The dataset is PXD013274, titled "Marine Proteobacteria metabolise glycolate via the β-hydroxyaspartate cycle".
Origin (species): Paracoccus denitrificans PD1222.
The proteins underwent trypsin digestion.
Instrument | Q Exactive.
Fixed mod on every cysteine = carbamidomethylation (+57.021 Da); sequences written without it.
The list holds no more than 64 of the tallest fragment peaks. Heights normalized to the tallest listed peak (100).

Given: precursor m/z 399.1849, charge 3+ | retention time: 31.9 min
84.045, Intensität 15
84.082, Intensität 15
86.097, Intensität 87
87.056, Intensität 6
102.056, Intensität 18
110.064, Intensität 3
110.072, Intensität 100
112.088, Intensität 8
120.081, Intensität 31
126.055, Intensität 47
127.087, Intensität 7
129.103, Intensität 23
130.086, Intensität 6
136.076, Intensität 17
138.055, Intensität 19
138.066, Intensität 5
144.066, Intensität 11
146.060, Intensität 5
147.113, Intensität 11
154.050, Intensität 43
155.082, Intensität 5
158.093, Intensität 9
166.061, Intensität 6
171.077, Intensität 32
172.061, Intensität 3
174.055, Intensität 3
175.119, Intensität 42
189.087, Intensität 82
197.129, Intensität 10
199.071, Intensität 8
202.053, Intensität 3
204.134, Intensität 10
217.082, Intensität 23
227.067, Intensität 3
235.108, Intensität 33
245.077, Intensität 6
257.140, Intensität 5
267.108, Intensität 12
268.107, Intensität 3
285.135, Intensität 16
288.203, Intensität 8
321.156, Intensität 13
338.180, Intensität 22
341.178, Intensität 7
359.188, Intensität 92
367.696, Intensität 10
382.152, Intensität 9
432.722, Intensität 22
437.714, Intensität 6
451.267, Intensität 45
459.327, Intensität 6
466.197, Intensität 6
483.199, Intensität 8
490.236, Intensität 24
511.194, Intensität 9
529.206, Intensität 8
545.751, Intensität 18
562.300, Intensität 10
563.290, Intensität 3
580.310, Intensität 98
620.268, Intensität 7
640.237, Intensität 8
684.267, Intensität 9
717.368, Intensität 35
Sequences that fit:
1. SEDFHEIYR	confident
Modifications: none
Monoisotopic mass: 1194.5306 Da
Precursor mass error: +1.9 ppm
Intensity explained: 68%
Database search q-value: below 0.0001
Protein: Glutamate synthase (NADPH) small subunit (Pden_0490, A1AZA8)
Location: 26-34
Protein's organism: Paracoccus denitrificans
Neutral mass: 1194.533 Da
Stretches of unproven order: S1-E2
Labelled peaks: y1 (175.119), y2 (338.180), y3 (451.267), y4 (580.310), y5 (717.368), y5^2 (359.188), y6^2 (432.722), y7^2 (490.236), b2 (217.082), y1-NH3 (158.093), y2-NH3 (321.156), y4-H2O (562.300), y8-H2O^2 (545.751), b2-H2O (199.071), a2 (189.087), int(ED-H2O) (227.067), int(ED) (245.077), int(FH-CO) (257.140), int(HE) (267.108), int(FH) (285.135), int(EDFH) (529.206), imm E-H2O (84.045), imm L/I (86.097), imm E (102.056), imm H (110.072), imm R-NH3 (112.088), imm F (120.081), imm Y (136.076)